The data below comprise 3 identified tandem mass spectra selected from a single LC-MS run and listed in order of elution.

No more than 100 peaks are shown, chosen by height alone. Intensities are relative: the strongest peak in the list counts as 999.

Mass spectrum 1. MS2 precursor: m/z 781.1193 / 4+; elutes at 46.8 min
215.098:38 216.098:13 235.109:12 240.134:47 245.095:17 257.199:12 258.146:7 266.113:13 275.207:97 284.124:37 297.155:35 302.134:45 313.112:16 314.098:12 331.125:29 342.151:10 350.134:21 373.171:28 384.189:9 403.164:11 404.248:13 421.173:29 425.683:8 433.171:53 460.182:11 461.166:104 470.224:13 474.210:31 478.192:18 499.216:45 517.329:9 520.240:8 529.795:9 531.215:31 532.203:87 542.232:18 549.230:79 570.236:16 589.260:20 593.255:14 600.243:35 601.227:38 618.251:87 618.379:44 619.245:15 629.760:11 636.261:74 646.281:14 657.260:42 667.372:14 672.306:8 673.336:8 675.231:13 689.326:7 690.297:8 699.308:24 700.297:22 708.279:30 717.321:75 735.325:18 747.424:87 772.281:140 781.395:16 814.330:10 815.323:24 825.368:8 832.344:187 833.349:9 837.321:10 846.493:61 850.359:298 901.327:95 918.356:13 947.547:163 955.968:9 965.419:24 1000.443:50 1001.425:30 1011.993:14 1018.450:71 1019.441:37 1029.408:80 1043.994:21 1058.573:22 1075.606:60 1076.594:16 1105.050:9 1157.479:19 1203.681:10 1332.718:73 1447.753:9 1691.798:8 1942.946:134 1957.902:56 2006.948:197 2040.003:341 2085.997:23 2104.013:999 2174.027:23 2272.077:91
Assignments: 216.098 b2, 240.134 int EK-H2O, 245.095 int PM(ox), 257.199 y2-H2O, 258.146 int EK, 275.207 y2, 284.124 int DPA, 302.134 int SVD, 313.112 b3-H2O, 314.098 b3-NH3, 331.125 b3, 342.151 int PPM(ox), 350.134 int SDF, 373.171 int DEK, 404.248 y3, 421.173 int SDFA, 460.182 b4-H2O, 461.166 b4-NH3, 478.192 b4, 517.329 y4, 529.795 y9-NH3 2+, 531.215 b5-H2O, 532.203 b5-NH3, 549.230 b5, 618.251 b6-H2O, 618.379 y5, 636.261 b6, 675.231 int PM(ox)AEDD, 717.321 b7-H2O, 735.325 b7, 747.424 y6, 832.344 b8-H2O, 833.349 b8-H2O isotope, 846.493 y7, 850.359 b8, 947.547 y8, 1000.443 b10-H2O, 1001.425 b10-NH3, 1018.450 b10, 1043.994 y18-NH3 2+, 1058.573 y9-NH3, 1075.606 y9, 1203.681 y10, 1332.718 y11, 1447.753 y12, 1942.946 y17-CH4SO, 2006.948 y17, 2040.003 y18-CH4SO, 2085.997 y18-H2O, 2104.013 y18, 2272.077 y20
Interpretation: QSDFASVDPAPPM(ox)AEDDEKQTVETLEKK
Est. probability: 0.99

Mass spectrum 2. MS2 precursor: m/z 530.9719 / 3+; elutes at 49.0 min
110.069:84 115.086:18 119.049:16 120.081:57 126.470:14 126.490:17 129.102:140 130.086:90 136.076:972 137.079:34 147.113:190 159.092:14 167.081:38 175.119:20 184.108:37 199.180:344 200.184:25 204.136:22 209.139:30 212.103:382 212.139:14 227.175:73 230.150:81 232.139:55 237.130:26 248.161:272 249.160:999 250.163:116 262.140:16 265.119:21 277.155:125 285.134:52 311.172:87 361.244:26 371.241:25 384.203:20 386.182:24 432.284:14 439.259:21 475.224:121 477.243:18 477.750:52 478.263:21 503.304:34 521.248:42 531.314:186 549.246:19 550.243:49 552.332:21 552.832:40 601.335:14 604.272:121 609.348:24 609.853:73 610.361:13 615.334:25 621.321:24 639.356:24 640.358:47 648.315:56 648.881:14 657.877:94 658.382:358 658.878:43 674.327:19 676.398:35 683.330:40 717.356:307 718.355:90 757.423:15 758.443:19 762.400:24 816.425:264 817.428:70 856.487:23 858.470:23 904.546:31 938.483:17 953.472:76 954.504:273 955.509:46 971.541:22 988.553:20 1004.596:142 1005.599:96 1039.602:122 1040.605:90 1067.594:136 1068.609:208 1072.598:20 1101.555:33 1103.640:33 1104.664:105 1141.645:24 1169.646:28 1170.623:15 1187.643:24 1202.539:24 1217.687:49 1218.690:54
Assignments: 120.081 immonium F, 129.102 y1-H2O, 130.086 y1-NH3, 136.076 immonium Y, 137.079 immonium Y isotope, 147.113 y1, 184.108 int PN-CO, 212.103 int PN, 230.150 y2-H2O, 248.161 y2, 249.160 a2, 250.163 a2 isotope, 277.155 b2, 311.172 int PNV, 361.244 y3, 432.284 y4, 552.332 y10 2+, 609.348 y11 2+, 639.356 int PNVTAR, 648.881 y12-H2O 2+, 657.877 y12 2+, 658.382 y6-H2O, 676.398 y6, 1004.596 y9, 1005.599 y9 isotope, 1103.640 y10, 1217.687 y11, 1218.690 y11 isotope
Interpretation: YIPNVTARPFAITK
Est. probability: 0.99

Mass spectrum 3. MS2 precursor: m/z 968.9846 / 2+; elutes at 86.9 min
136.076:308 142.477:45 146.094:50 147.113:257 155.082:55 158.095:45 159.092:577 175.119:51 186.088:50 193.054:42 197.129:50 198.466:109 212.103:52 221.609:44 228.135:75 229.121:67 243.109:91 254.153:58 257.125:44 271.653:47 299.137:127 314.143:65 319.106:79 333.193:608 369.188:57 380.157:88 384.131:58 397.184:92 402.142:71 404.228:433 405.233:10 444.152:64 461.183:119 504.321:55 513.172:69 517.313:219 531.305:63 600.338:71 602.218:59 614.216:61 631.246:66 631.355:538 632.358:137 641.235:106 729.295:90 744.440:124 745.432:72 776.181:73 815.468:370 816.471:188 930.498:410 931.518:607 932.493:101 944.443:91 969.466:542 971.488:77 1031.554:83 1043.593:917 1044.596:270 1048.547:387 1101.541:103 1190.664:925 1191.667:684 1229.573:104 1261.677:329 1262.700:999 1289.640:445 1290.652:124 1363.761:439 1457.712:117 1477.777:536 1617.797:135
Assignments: 147.113 y1, 159.092 immonium W, 186.088 int GQ, 228.135 int LN, 229.121 int LD, 243.109 int GQG, 257.125 b3, 314.143 b4, 319.106 int GM(ox)N, 333.193 y2, 397.184 b5-CH4SO, 404.228 y3, 405.233 y3 isotope, 444.152 b5-NH3, 461.183 b5, 517.313 y4, 631.355 y5, 632.358 y5 isotope, 729.295 b8-H2O, 744.440 y6, 815.468 y7, 816.471 y7 isotope, 930.498 y8, 1043.593 y9, 1044.596 y9 isotope, 1190.664 y10, 1191.667 y10 isotope, 1261.677 y11
Interpretation: AGQGM(ox)NTAFLDALNLAWK
Est. probability: 0.99

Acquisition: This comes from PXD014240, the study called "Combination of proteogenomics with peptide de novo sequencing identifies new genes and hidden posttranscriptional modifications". The sample was sourced from Sordaria macrospora. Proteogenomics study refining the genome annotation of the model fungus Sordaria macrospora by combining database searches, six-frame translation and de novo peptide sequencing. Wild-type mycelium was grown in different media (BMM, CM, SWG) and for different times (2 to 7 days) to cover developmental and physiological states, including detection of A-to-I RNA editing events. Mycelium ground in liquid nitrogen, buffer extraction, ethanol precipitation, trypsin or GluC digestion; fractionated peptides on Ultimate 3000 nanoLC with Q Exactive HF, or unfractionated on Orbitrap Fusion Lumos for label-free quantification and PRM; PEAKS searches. Conditions of this sample: strain: R19027 (wild type); genotype: wild type; genome: PRJNA391581; material: mycelium; time: 7 days; medium: BMM liquid medium; method: trypsin digestion, pH 8. Digestion was done with trypsin.